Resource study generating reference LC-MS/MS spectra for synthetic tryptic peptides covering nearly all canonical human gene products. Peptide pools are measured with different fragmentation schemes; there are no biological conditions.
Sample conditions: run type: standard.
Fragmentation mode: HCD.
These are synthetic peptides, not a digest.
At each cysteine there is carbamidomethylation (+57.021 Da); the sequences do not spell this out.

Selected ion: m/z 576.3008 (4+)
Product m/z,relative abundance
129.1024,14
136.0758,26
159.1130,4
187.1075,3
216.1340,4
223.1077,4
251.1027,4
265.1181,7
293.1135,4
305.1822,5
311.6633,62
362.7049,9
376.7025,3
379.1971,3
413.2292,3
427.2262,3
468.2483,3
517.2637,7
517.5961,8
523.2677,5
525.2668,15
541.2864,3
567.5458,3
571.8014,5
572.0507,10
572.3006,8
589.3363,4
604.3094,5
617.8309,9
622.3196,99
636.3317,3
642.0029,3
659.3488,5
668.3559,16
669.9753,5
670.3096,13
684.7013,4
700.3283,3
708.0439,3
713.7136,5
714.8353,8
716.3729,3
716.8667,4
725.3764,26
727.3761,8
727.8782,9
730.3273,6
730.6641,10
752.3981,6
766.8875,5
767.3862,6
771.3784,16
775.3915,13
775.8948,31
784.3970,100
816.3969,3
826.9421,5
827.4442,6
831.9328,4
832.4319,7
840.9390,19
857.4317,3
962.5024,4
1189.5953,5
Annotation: y(3) +TGK 305.1822; y(4) +Y 468.2483; y(5) +G 525.2668; y(6) +P 622.3196; y(6)++ 311.6633; y(12)++ 617.8309; y(13)++ +T 668.3559; y(14)++ +N 725.3764; y(15)++ +T 775.8948; y(16)++ +Y 857.4317; y(18)++ +PL 962.5024; y(18)+++ 642.0029; y(19)+++ +K 684.7013; y(20)+++ +S 713.7136; b(2) +YS 251.1027; b(3) +K 379.1971; b(5) +PL 589.3363; b(6) +Y 752.3981; b(6)++ 376.7025; b(7)++ +T 427.2262; b(13)++ 727.3761; b(14)++ +N 784.3970; b(14)+++ 523.2677; b(15)++ +I 840.9390; y(1)-H2O 129.1024; y(2)-NH3 187.1075; y(6)-H2O 604.3094; y(13)-H2O++ 659.3488; y(14)-H2O++ 716.3729; y(14)-NH3++ 716.8667; y(15)-H2O++ 766.8875; y(15)-NH3++ 767.3862; b(14)-H2O++ 775.3915; b(15)-H2O++ 831.9328; a(2) 223.1077; precursor-H2O++++ 571.8014; precursor-NH3++++ 572.0507; internal SK 216.1340; internal YT 265.1181; imm(Y) 136.0758; precursor-NH3++++ iso1 572.3006; b(13)++ iso1 727.8782; b(15)-H2O++ iso1 832.4319
Matches: {"YSKPLYTNTSRAANIPGYTGK": 0.99}
PTMs: none
Chemical formula: C103H160N28O32
Intensity explained: 82%
Cleavages seen: 14 of 20